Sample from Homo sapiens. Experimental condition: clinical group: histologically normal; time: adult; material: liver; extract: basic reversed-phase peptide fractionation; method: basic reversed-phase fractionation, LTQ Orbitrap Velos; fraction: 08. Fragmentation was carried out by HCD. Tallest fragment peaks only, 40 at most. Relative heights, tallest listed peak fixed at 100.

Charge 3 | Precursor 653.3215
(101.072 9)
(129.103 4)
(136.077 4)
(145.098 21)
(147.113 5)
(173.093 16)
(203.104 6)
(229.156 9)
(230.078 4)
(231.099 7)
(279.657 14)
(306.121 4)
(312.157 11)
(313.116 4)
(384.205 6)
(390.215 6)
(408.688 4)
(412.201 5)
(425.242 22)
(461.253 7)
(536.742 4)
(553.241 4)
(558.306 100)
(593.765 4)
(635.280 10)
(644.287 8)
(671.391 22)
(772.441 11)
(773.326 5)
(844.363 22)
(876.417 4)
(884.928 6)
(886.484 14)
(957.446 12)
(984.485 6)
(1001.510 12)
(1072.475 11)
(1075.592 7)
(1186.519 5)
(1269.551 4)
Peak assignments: 147.113 is y1 +K | 390.215 is y3 +GW | 461.253 is y4 +A | 558.306 is y5 +P | 279.657 is y5(2+) | 671.391 is y6 +L | 772.441 is y7 +T | 886.484 is y8 +N | 1001.510 is y9 +D | 173.093 is b2 +TA | 553.241 is b5 +QN[Deamidated]H | 773.326 is b7 +GY | 844.363 is b8 +A | 957.446 is b9 +L | 1072.475 is b10 +D | 536.742 is b10(2+) | 1186.519 is b11 +N | 593.765 is b11(2+) | 644.287 is b12(2+) +T | 129.103 is y1-H2O | 984.485 is y9-NH3 | 884.928 is y16-NH3(2+) | 1269.551 is b12-H2O | 635.280 is b12-H2O(2+) | 145.098 is a2 | 230.078 is internal DN | 412.201 is internal PAGW | 101.072 is immonium Q | 136.077 is immonium Y
Peptide matches: {"TAQN[Deamidated]HGYALDNTLPAGWK": "60%", "TAQ[Deamidated]NHGYALDNTLPAGWK": "40%"}
Protein's organism: Homo sapiens
Precursor neutral mass: 1956.943 Da